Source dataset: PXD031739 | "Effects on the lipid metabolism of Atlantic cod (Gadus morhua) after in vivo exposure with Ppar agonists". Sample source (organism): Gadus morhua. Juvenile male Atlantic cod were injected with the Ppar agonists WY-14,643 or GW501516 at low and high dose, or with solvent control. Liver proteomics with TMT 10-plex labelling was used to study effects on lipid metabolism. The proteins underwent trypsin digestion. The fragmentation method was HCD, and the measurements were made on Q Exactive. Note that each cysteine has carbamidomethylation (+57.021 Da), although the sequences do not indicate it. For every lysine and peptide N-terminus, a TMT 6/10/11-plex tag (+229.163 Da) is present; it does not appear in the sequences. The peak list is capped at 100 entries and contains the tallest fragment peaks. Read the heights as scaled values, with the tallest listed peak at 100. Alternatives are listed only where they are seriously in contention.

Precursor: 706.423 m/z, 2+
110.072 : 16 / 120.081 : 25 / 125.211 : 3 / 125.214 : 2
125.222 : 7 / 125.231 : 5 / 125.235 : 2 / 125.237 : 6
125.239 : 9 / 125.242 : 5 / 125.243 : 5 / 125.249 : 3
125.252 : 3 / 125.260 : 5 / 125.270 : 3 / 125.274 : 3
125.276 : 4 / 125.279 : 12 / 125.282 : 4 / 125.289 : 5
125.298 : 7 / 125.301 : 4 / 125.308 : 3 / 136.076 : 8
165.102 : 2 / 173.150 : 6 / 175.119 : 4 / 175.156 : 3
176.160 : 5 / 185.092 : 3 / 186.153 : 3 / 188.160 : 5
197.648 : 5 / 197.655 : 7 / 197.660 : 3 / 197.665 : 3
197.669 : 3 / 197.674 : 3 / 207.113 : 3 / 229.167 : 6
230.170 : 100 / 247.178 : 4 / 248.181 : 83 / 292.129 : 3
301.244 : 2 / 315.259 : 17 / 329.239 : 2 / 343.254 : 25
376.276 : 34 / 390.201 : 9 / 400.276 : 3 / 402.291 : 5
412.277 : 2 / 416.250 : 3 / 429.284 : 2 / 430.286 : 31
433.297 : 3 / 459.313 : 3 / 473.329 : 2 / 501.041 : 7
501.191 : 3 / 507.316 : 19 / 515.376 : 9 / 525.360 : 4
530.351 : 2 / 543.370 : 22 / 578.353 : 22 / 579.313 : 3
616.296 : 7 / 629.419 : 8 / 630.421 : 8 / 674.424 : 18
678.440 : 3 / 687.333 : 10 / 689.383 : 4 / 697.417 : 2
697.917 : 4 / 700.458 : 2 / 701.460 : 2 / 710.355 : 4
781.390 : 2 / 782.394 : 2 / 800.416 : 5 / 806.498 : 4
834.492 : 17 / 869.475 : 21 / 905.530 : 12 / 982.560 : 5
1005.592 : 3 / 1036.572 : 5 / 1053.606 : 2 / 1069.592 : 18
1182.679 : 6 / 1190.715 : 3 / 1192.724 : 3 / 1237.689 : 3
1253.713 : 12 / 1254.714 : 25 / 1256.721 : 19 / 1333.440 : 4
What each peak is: 136.076 immonium Y, 230.170 intact tag, 315.259 a1, 343.254 b1, 376.276 y1, 402.291 a2, 412.277 b2-H2O, 430.286 b2, 507.316 y2, 515.376 a3, 525.360 b3-H2O, 543.370 b3, 578.353 y3, 689.383 y4-NH3, 697.417 prec-H2O++, 806.498 a5, 834.492 b5, 869.475 y5, 905.530 b6, 982.560 y6, 1036.572 b7, 1069.592 y7
Ranking:
* LSLYQAMK - 30%
* ISIYQAMK - 30%
* LSIYQAMK - 30%
These differ only by I and L, which have the same mass.